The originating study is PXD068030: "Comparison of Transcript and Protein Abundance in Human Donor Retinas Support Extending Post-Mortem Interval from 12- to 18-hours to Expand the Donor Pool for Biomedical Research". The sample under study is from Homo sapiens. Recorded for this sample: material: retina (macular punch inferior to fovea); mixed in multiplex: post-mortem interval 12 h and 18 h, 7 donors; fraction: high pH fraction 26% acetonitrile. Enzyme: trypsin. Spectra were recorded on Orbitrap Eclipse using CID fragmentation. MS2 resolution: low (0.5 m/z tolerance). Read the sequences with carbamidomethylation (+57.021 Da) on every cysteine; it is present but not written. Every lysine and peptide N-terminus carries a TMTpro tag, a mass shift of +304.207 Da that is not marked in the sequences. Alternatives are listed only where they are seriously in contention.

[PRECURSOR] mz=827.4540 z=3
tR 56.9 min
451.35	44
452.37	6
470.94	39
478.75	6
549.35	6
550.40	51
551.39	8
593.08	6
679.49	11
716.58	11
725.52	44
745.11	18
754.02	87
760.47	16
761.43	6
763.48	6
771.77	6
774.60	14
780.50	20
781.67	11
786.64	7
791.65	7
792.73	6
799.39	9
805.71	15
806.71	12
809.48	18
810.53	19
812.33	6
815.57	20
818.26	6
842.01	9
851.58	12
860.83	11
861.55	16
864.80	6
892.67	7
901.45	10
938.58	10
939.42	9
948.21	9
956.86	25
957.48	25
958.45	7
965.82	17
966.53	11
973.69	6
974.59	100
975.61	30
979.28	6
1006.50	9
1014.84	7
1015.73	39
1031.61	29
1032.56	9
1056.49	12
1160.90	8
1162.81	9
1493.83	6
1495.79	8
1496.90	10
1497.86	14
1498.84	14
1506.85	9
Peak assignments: 451.35: y(1); 550.40: y(2); 679.49: y(3); 780.50: y(4); 851.58: y(5); 938.58: y(6); 725.52: y(11)^2; 1506.85: y(12); 754.02: y(12)^2; 810.53: y(13)^2; 860.83: y(14)^2; 760.47: b(5); 861.55: b(6); 974.59: b(7); 1031.61: b(8); 815.57: b(14)^2; 901.45: b(16)^2; 1015.73: b(18)^2; 716.58: y(11)-18^2; 745.11: y(12)-18^2; 842.01: b(15)-18^2; 892.67: b(16)-18^2; 1006.50: b(18)-18^2; 965.82: b(17)^2 or y(16)^2; 452.37: y(1)+i; 551.39: y(2)+i; 761.43: b(5)+i; 781.67: y(4)+i; 975.61: b(7)+i; 1032.56: b(8)+i
Assignment: TGSPLTIGPGNDQSATEVK
Match confidence: secure
Could also be: none close
Molecular formula: C94[13C]14H180N24[15N]4O37
Mass error: -0.5 ppm
Explained intensity: 66%
Protein match: SH3-containing GRB2-like protein 3-interacting protein 1 (SGIP1, Q9BQI5)